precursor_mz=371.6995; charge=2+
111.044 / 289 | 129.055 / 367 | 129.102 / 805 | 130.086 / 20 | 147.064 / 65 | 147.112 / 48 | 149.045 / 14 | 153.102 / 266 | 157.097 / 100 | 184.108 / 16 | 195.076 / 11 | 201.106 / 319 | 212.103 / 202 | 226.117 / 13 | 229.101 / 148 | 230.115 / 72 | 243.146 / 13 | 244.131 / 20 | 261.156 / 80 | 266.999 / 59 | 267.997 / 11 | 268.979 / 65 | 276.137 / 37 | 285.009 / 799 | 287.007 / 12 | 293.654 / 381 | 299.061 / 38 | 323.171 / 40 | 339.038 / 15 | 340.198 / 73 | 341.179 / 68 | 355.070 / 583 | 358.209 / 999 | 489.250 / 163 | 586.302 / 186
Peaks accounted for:
147.112 y1 +K
261.156 y2 +N
358.209 y3 +P
489.250 y4 +M
586.302 y5 +P
293.654 y5++
157.097 b2 +GV
130.086 y1-NH3
243.146 y2-H2O
244.131 y2-NH3
340.198 y3-H2O
341.179 y3-NH3
129.102 a2
184.108 PN-CO internal
201.106 PM-CO internal
212.103 PN internal
229.101 PM internal
Sequence: GVPMPNK (prob. 99%)
PTMs: none
Formula: C32H55N9O9S
Calculated monoisotopic mass: 741.3843 Da
Mass error: +0.1 ppm
Explained intensity: 57%
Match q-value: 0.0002
Protein: Alpha-2-macroglobulin (A2M, Q7SIH1)
Taxon: Bos taurus

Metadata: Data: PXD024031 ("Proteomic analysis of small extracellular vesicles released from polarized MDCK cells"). Taxon: Canis lupus familiaris. Sample details: strain: MDCK; material: small extracellular vesicles (100,000 g pellet) from conditioned medium; medium: culture medium without fetal bovine serum. The proteins were cleaved with trypsin. Mass spectrometer: Q Exactive.